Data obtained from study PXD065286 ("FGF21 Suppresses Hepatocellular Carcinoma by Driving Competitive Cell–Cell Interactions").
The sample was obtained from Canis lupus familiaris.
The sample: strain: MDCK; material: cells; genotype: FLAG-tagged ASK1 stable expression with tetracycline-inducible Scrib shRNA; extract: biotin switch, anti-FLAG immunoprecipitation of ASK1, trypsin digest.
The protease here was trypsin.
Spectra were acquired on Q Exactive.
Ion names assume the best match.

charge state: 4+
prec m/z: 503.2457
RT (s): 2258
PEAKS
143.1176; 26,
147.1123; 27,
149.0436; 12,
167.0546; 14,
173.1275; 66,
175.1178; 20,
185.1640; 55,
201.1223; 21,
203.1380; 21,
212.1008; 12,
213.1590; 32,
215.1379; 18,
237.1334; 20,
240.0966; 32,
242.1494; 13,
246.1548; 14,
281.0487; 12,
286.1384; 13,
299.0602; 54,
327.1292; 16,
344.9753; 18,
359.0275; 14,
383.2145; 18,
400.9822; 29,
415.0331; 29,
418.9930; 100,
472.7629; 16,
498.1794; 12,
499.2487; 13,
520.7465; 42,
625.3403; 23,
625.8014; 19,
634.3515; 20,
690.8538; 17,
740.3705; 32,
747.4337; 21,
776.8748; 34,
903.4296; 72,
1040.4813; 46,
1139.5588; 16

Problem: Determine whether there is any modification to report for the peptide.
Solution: Modifications to report: none.

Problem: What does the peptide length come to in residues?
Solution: 17 residues.

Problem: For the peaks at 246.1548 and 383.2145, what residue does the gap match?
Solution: The separation is 137.0597, consistent with histidine (H) at residue mass 137.0589.

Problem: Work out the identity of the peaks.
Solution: 175.1178: y1+ +R, 246.1548: y2+ +A, 383.2145: y3+ +H, 625.3403: y5+ +EL, 740.3705: y6+ +D, 903.4296: y7+ +Y, 1040.4813: y8+ +H, 520.7465: y8++, 1139.5588: y9+ +V, 690.8538: y11++ +LQ, 499.2487: y12+++ +D, 776.8748: y13++ +G, 625.8014: y10-NH3++, 240.0966: b2-H2O+, 327.1292: b3-H2O+, 286.1384: internal-LGD

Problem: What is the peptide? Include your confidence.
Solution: EQSLGDLQVHYDELHAR [firm]

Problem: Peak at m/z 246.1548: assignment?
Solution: What appears at m/z 246.1548 is y2+, namely the last 2 residues (AR), charge 1+.

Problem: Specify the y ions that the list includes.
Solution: y1, y2, y3, y5, y6, y7, y8, y9, y11, y12 and y13.